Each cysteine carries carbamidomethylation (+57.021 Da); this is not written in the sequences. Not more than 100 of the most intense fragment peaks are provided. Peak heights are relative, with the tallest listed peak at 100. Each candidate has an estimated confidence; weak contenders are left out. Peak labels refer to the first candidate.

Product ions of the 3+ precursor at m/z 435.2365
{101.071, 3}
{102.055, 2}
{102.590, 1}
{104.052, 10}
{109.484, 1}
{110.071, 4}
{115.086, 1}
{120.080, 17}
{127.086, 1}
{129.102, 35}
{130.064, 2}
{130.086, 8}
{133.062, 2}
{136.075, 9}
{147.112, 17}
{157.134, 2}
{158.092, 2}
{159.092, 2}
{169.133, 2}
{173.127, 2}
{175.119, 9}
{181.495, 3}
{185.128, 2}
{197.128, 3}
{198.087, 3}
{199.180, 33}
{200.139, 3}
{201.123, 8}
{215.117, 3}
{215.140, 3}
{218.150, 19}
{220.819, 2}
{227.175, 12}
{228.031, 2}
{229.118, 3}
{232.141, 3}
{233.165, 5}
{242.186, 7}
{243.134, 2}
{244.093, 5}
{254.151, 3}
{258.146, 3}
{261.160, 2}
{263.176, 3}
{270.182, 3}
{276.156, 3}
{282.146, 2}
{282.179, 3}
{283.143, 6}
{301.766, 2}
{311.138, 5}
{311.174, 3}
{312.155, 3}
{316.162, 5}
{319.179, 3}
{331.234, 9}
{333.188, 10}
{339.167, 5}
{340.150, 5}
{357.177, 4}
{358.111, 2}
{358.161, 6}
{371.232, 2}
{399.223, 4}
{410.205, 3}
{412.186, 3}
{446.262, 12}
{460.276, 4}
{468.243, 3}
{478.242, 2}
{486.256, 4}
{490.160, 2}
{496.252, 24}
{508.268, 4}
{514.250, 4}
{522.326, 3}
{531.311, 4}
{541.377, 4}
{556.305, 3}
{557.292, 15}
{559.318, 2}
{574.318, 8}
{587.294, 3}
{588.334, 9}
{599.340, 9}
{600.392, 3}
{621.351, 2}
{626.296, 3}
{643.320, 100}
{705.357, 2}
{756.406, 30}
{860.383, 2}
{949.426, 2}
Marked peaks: {"y1+": 147.112, "y2+": 218.150, "y3+": 331.234, "y4+": 446.262, "y5+": 574.318, "y6+": 705.357, "y8+": 949.426, "b2+": 242.186, "b5+": 599.340, "y1-H2O+": 129.102, "y1-NH3+": 130.086, "y2-H2O+": 200.139, "y2-NH3+": 201.123, "y5-H2O+": 556.305, "y5-NH3+": 557.292, "y10-NH3++": 587.294, "b3-H2O++": 169.133, "b6-NH3++": 357.177, "internal-LED-H2O": 340.150, "internal-LED": 358.161, "internal-KLED": 486.256, "internal-DMQD": 490.160, "immonium Q": 101.071, "immonium E": 102.055, "immonium M": 104.052}
Sequences that fit:
- IKLEDMQDIAK, probability 0.99
Mods: none | Calculated mass: 1302.6853 Da | Mass error: +1.8 ppm | Explained intensity: 32% | Observed mass: 1302.688 Da | Residues whose order the peaks leave open: I1-K2, E4-D5
Apparently also in the isolation window: ILFYTGR (2+, m/z 435.25): y1+ 175.119, b2+ 227.175, y2+ 232.141, y3+ 333.188, y4+ 496.252, y5+ 643.320, y6+ 756.406

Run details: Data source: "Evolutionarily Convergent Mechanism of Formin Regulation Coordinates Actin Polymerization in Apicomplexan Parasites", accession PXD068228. The analysed material came from Toxoplasma gondii ME49. Experimental condition: strain: ME49; extract: in-gel tryptic digest. Digest: trypsin. Run on Orbitrap Eclipse.